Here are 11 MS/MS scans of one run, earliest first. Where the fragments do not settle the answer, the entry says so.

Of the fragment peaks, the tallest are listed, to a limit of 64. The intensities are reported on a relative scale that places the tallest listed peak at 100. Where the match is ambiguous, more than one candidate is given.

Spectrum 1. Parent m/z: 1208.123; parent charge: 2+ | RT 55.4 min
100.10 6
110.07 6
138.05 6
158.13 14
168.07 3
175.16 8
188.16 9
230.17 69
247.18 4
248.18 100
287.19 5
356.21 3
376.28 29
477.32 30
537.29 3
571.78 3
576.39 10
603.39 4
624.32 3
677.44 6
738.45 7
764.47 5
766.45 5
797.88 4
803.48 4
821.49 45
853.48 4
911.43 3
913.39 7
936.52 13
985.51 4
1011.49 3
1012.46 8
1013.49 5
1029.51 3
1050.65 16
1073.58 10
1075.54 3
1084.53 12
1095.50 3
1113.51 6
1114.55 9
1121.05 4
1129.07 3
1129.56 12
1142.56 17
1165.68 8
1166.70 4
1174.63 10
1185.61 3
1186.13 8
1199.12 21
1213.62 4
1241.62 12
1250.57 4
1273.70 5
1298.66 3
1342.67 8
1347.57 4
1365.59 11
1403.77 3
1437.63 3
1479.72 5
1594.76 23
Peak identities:
  376.28 y1
  477.32 y2
  576.39 y3
  677.44 y4
  764.47 y5
  821.49 y6
  797.88 b12++
  803.48 y6-H2O
  110.07 immonium H
  230.17 intact tag
Top candidate: SK(+229.16)GSYSC(+57.02)EVTHEGSTVTK(+229.16) (85%)
PTMs: a TMT 6/10/11-plex tag on K2, carbamidomethylation on C7 and a TMT 6/10/11-plex tag on K18; Molecular formula: C96[13C]8H169N25[15N]2O36S; Bonds covered: 6 of 17; Measured neutral mass: 2414.231 Da

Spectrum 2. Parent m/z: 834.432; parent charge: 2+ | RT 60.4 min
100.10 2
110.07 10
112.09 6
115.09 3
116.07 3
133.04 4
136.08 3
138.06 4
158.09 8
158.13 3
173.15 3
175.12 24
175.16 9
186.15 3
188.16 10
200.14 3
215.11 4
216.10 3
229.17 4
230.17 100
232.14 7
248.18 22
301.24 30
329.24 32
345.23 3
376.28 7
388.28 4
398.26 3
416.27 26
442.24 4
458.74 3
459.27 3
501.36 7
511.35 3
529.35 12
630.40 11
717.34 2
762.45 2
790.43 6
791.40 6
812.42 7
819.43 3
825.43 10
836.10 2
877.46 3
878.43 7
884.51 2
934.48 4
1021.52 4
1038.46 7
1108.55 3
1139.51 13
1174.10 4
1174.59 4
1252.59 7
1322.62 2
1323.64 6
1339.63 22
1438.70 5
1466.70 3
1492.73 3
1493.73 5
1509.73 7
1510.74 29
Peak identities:
  175.12 y1
  232.14 y2
  345.23 y3
  459.27 y4
  791.40 y8
  878.43 y9
  1038.46 y10
  1139.51 y11
  1252.59 y12
  1339.63 y13
  329.24 b1
  416.27 b2
  529.35 b3
  630.40 b4
  790.43 b5
  877.46 b6
  934.48 b7
  1021.52 b8
  1108.55 b9
  1323.64 b11
  1493.73 b13
  158.09 y1-NH3
  215.11 y2-NH3
  442.24 y4-NH3
  398.26 b2-H2O
  511.35 b3-H2O
  301.24 a1
  388.28 a2
  501.36 a3
  825.43 precursor-H2O++
  216.10 int. TN
  112.09 immonium R-NH3
  133.04 immonium C(cam)
  230.17 intact tag
Top candidate: (+229.16)-VSITC(+57.02)SGSSTNIGR (75%)
Measured neutral mass: 1666.849 Da

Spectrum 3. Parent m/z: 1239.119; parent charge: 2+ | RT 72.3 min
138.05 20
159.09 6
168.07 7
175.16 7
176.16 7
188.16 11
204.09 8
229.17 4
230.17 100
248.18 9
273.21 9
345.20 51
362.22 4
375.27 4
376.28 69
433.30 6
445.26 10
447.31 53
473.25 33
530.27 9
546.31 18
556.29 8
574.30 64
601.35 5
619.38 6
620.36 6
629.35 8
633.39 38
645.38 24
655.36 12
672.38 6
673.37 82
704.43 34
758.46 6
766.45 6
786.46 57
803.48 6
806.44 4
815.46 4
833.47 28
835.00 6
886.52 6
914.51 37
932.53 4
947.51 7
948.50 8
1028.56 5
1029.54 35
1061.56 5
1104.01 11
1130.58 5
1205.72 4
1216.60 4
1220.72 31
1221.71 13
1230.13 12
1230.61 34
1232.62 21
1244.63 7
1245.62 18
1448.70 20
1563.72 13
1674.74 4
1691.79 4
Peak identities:
  376.28 y1
  447.31 y2
  633.39 y3
  704.43 y4
  833.47 y5
  947.51 y6
  1061.56 y7
  1232.62 y9
  1448.70 y11
  1563.72 y12
  1691.79 y13
  345.20 b1
  473.25 b2
  574.30 b3
  673.37 b4
  786.46 b5
  914.51 b6
  1029.54 b7
  1130.58 b8
  1245.62 b9
  815.46 y5-H2O
  1674.74 y13-NH3
  556.29 b3-H2O
  655.36 b4-H2O
  445.26 a2
  546.31 a3
  645.38 a4
  758.46 a5
  886.52 a6
  1230.61 precursor-NH3++
  159.09 immonium W
  230.17 intact tag
Top candidate: (+229.16)-DQTVIQN(+0.98)TDGNNNEAWAK(+229.16) (99%)
PTMs: a TMT 6/10/11-plex tag on the N-terminus, deamidation on N7 and a TMT 6/10/11-plex tag on K18; Molecular formula: C99[13C]8H167N27[15N]2O38; Bonds covered: 16 of 17; Organism: Bos taurus; Measured neutral mass: 2476.223 Da

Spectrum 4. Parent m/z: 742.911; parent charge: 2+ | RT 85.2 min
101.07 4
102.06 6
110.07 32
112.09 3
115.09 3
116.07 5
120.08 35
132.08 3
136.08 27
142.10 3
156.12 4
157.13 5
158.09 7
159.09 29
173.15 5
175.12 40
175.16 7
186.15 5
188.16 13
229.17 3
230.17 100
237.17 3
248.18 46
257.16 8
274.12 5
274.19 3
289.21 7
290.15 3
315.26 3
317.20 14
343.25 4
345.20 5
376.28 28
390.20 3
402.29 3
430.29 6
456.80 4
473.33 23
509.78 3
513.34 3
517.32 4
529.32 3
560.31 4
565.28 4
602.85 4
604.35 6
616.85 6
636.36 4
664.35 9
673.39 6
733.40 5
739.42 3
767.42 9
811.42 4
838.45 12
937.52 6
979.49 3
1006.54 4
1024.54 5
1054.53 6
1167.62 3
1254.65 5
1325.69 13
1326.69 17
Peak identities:
  376.28 y1
  1054.53 y8
  1167.62 y9
  317.20 b1
  430.29 b2
  517.32 b3
  604.35 b4
  289.21 a1
  402.29 a2
  733.40 precursor-H2O++
  230.17 intact tag
Top candidate: (+229.16)-SISSDTSSNK(+229.16) via the M+1 peak (30%); alternatively (+229.16)-SLSSSPQAQPPR via the M+1 peak (5%)
The fragments do not clearly separate these candidates.
Measured neutral mass: 1483.807 Da (M+1 peak)

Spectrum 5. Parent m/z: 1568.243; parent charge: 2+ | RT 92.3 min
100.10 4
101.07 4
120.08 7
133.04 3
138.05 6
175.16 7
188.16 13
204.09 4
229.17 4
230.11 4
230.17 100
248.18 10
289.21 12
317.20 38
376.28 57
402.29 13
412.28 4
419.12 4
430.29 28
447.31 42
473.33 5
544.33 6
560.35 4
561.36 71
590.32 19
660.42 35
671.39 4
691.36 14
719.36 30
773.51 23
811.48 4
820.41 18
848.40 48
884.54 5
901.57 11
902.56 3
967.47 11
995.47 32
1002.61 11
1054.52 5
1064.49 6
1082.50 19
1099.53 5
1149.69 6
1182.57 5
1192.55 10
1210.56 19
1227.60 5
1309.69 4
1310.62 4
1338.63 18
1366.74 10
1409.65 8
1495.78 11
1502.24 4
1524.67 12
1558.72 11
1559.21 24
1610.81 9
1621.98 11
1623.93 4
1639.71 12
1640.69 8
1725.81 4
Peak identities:
  376.28 y1
  447.31 y2
  561.36 y3
  660.42 y4
  773.51 y5
  901.57 y6
  1002.61 y7
  1149.69 y8
  1366.74 y10
  1495.78 y11
  1610.81 y12
  317.20 b1
  430.29 b2
  590.32 b3
  719.36 b4
  848.40 b5
  995.47 b6
  1082.50 b7
  1210.56 b8
  1338.63 b9
  1409.65 b10
  1524.67 b11
  1639.71 b12
  544.33 y3-NH3
  884.54 y6-NH3
  412.28 b2-H2O
  1064.49 b7-H2O
  1192.55 b8-H2O
  289.21 a1
  402.29 a2
  691.36 a4
  820.41 a5
  967.47 a6
  1182.57 a8
  1310.62 a9
  230.11 int. TQ
  419.12 int. C(+57.02)EE
  101.07 immonium Q
  120.08 immonium F
  133.04 immonium C(cam)
  230.17 intact tag
Top candidate: (+229.16)-SIC(+57.02)EEFSQQADDEGC(+57.02)FTQLVNAK(+229.16) via the M+1 peak (99%)
PTMs: a TMT 6/10/11-plex tag on the N-terminus, carbamidomethylation on C3, carbamidomethylation on C15 and a TMT 6/10/11-plex tag on K23; Molecular formula: C127[13C]8H210N32[15N]2O47S2; Bonds covered: 21 of 22; Organism: Bos taurus; Measured neutral mass: 3134.471 Da (M+1 peak)

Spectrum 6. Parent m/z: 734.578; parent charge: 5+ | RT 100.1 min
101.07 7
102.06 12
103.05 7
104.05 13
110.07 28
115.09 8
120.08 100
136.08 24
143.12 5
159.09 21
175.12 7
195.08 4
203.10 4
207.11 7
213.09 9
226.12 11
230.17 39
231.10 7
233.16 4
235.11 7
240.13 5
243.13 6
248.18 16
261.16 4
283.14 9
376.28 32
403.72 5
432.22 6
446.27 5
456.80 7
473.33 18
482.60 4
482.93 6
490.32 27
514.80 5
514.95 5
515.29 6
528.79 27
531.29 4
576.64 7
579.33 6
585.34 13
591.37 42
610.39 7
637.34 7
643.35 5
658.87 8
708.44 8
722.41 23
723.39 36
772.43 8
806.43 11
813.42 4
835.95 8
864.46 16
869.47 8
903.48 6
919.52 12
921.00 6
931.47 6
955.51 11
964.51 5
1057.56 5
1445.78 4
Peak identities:
  376.28 y1
  490.32 y2
  591.37 y3
  722.41 y4
  869.47 y5
  1057.56 y7
  806.43 b5-CH4SO
  919.52 b6-CH4SO
  1445.78 b10-CH4SO
  283.14 int. PQG
  101.07 immonium Q
  102.06 immonium E
  104.05 immonium M
  110.07 immonium H
  120.08 immonium F
  230.17 intact tag
Top candidate: (+229.16)-HLQM(+15.99)DIHIFEPQGISFLETESTFMTNK(+229.16) via the M+1 peak (50%)
Measured neutral mass: 3667.854 Da (M+1 peak)

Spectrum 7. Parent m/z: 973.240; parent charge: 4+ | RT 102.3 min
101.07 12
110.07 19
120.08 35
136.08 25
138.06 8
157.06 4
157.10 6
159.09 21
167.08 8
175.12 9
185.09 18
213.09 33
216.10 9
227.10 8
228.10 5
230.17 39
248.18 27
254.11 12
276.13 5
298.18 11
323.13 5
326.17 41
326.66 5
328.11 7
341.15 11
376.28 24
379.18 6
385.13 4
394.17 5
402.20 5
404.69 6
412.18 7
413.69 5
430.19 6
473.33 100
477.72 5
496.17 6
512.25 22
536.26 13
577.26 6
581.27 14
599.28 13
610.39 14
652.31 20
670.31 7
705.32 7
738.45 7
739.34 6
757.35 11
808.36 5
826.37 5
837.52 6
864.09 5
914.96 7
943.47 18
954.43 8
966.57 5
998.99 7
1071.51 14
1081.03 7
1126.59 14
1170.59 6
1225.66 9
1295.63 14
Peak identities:
  376.28 y1
  473.33 y2
  610.39 y3
  738.45 y4
  837.52 y5
  966.57 y6
  1126.59 y7
  1225.66 y8
  914.96 y13++
  943.47 y14++
  1081.03 y16++
  1295.63 y21++
  864.09 y21+++
  998.99 y15-NH3++
  157.10 int. PS-CO
  167.08 int. PS-H2O
  185.09 int. PS
  213.09 int. PD
  216.10 int. SQ
  276.13 int. FQ
  298.18 int. LPS
  328.11 int. PDD
  385.13 int. GPDD
  402.20 int. SSQV
  430.19 int. PSSSA
  536.26 int. YLVC(+57.02)
  577.26 int. PSSSAF
  101.07 immonium Q
  110.07 immonium H
  120.08 immonium F
  136.08 immonium Y
  159.09 immonium W
  230.17 intact tag
Top candidate: (+229.16)-LWSASSQVVLPSSSAFQGPDDYLVC(+57.02)EVQHPK(+229.16) (90%)
PTMs: a TMT 6/10/11-plex tag on the N-terminus, carbamidomethylation on C25 and a TMT 6/10/11-plex tag on K31; Molecular formula: C169[13C]8H271N41[15N]2O53S; Bonds covered: 12 of 30; Measured neutral mass: 3888.931 Da

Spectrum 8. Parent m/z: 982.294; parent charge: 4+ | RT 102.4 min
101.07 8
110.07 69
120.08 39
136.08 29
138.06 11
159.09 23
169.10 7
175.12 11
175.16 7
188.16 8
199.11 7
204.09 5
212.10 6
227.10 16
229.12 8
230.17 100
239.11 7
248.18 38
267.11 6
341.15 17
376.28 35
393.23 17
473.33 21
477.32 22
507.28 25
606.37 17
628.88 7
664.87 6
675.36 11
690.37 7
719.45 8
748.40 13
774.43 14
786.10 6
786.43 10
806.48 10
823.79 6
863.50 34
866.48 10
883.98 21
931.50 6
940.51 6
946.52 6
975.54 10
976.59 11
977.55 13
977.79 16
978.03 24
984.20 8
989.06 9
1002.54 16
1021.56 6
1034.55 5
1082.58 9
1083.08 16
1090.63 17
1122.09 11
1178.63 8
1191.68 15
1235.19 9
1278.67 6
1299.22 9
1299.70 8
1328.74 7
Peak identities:
  376.28 y1
  477.32 y2
  606.37 y3
  719.45 y4
  806.48 y5
  863.50 y6
  976.59 y7
  1090.63 y8
  1191.68 y9
  1328.74 y10
  664.87 y10++
  393.23 b1
  507.28 b2
  675.36 b4
  774.43 b5
  1002.54 b7
  1278.67 b9
  883.98 b11++
  989.06 b13++
  1122.09 b15++
  748.40 b15+++
  1178.63 b16++
  786.10 b16+++
  1235.19 b17++
  823.79 b17+++
  1299.22 b18++
  866.48 b18+++
  1021.56 b22+++
  977.55 precursor-H2O++++
  977.79 precursor-NH3++++
  169.10 int. PA
  212.10 int. NP
  229.12 int. ID
  239.11 int. HT
  267.11 int. HE
  101.07 immonium Q
  110.07 immonium H
  120.08 immonium F
  136.08 immonium Y
  230.17 intact tag
  786.43 b16+++ M+1
Top candidate: (+229.16)-YNPAVIDFEMK(+229.16)PIHEILQHTNLGSLETK(+229.16) via the M+1 peak (98%)
PTMs: a TMT 6/10/11-plex tag on the N-terminus, a TMT 6/10/11-plex tag on K11 and a TMT 6/10/11-plex tag on K28; Molecular formula: C170[13C]12H289N40[15N]3O50S; Bonds covered: 21 of 27; Organism: Bos taurus; Measured neutral mass: 3925.147 Da (M+1 peak)

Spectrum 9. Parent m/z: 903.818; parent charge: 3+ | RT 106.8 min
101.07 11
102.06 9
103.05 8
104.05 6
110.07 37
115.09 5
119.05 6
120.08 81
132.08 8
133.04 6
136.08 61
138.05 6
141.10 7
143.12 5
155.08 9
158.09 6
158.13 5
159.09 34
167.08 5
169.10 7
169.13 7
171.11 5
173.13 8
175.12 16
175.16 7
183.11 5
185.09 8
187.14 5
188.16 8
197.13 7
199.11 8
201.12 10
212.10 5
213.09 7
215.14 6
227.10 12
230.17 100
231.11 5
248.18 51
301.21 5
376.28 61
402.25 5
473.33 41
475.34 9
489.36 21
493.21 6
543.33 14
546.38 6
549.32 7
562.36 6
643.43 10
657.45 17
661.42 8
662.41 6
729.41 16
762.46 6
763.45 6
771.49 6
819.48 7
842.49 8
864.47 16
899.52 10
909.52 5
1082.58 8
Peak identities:
  376.28 y1
  489.36 y2
  657.45 y4
  771.49 y5
  301.21 b1
  543.33 b3
  102.06 immonium E
  133.04 immonium C(cam)
  136.08 immonium Y
  230.17 intact tag
Top candidate: (+229.16)-ALEC(+57.02)LGGISRDGDISYNPALK(+229.16) via the M+2 peak (55%)
Measured neutral mass: 2708.432 Da (M+2 peak)

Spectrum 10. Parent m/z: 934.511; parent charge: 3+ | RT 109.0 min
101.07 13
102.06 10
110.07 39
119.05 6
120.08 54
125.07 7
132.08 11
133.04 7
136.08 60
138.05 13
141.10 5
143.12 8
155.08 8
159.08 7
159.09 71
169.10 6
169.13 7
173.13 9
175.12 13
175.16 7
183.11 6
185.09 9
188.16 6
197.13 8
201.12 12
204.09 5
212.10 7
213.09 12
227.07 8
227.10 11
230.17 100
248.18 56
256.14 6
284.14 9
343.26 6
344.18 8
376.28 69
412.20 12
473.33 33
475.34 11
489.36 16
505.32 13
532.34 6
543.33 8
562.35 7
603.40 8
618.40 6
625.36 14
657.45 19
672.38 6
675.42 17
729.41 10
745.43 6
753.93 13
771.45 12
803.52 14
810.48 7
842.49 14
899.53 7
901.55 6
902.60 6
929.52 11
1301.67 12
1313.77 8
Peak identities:
  376.28 y1
  475.34 y2
  603.40 y3
  803.52 y5
  902.60 y6
  1313.77 y9
  343.26 b1
  771.45 b6
  842.49 b7
  929.52 b8
  1301.67 b11
  412.20 int. PWQ
  101.07 immonium Q
  102.06 immonium E
  159.09 immonium W
  230.17 intact tag
Top candidate: (+229.16)-IVGGTNASWGEWPWQVSLQVK(+229.16) via the M+1 peak (99%)
PTMs: a TMT 6/10/11-plex tag on the N-terminus and a TMT 6/10/11-plex tag on K21; Molecular formula: C125[13C]8H200N30[15N]2O34; Bonds covered: 11 of 20; Organism: Bos taurus; Measured neutral mass: 2800.511 Da (M+1 peak)

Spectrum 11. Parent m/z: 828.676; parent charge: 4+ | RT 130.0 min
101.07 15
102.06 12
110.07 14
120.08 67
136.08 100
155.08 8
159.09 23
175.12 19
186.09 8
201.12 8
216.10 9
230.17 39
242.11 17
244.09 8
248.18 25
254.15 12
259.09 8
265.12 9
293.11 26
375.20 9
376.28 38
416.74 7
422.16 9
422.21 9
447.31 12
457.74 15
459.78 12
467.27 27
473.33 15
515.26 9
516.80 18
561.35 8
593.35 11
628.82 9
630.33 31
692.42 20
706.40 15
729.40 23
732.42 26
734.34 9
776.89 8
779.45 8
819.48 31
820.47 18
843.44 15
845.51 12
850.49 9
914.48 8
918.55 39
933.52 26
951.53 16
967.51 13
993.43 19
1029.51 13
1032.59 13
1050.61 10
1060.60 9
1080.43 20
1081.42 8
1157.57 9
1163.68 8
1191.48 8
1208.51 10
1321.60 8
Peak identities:
  376.28 y1
  447.31 y2
  561.35 y3
  732.42 y5
  845.51 y6
  1060.60 y8
  630.33 b4
  729.40 b5
  843.44 b6
  914.48 b7
  1029.51 b8
  1157.57 b9
  101.07 immonium Q
  102.06 immonium E
  120.08 immonium F
  136.08 immonium Y
  159.09 immonium W
  230.17 intact tag
Top candidate: (+229.16)-AEAEVNADQVATVIWDYFSQLGNNAK(+229.16) (90%)
PTMs: a TMT 6/10/11-plex tag on the N-terminus and a TMT 6/10/11-plex tag on K26; Molecular formula: C142[13C]8H229N35[15N]2O47; Bonds covered: 12 of 25; Organism: Bos taurus; Measured neutral mass: 3310.675 Da

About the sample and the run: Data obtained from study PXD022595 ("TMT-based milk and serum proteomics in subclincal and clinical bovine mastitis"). Taxonomy: Bos taurus. Naturally occurring bovine mastitis was studied by quantifying milk and serum proteome changes in healthy cows, cows with subclinical mastitis and cows with clinical mastitis. Samples from individual cows were TMT sixplex labelled together with a pooled internal standard and analysed by shotgun LC-MS/MS; these runs are the serum sets. For digestion, trypsin was used. MS instrument: Q Exactive.